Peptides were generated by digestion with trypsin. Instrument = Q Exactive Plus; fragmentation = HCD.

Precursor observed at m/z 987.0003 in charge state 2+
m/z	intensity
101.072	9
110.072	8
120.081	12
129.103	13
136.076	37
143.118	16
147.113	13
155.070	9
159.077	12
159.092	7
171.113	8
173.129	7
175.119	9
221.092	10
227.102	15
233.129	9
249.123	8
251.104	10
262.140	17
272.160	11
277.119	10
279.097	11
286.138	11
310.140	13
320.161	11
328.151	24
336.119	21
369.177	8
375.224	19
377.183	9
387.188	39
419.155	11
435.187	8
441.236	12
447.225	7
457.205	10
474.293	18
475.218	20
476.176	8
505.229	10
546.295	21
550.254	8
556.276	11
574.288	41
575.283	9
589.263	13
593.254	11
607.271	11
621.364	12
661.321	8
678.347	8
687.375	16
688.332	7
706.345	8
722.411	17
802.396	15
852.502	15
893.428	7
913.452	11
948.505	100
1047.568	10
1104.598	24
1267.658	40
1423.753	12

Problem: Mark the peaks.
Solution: y1 = 147.11; y2 = 262.14; y3 = 375.22; y4 = 474.29; y5 = 621.36; y6 = 722.41; y8 = 948.51; y9 = 1047.57; y10 = 1104.60; y11 = 1267.66; y13 = 1423.75; b2 = 159.08; b3 = 272.16; b4 = 387.19; b5 = 550.25; b6 = 607.27; b7 = 706.35; y1-H2O = 129.10; b4-H2O = 369.18; b6-H2O = 589.26; b7-H2O = 688.33; a7 = 678.35; internal GI-CO = 143.12; internal GI = 171.11; internal YG = 221.09; internal PE = 227.10; internal TF = 249.12; internal DY-CO = 251.10; internal DY = 279.10; internal GID = 286.14; internal PET-H2O = 310.14; internal YGV = 320.16; internal PET = 328.15; internal DYG = 336.12; internal GVYG = 377.18; internal DYGV = 435.19; internal PETF = 475.22; internal PETFV = 574.29; internal PETFVI = 687.38; F immonium = 120.08; Y immonium = 136.08

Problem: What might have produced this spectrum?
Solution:
- TGIDYGVYGVPETFVIDK (confidence 99%)

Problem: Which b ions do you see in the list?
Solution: b2, b3, b4, b5, b6 and b7.

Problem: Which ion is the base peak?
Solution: m/z: 948.505 | Ion: y8 | Description: the last 8 residues (PETFVIDK), charge 1+

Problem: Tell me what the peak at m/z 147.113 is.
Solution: m/z 147.113, ion y1, the last residue (K), charge 1+.

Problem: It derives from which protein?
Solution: Thiol:disulfide interchange protein (A1332_20200, A0A177LYR2, Methylomonas methanica), residues 126 to 143 (other genes whose proteins hold it: 3).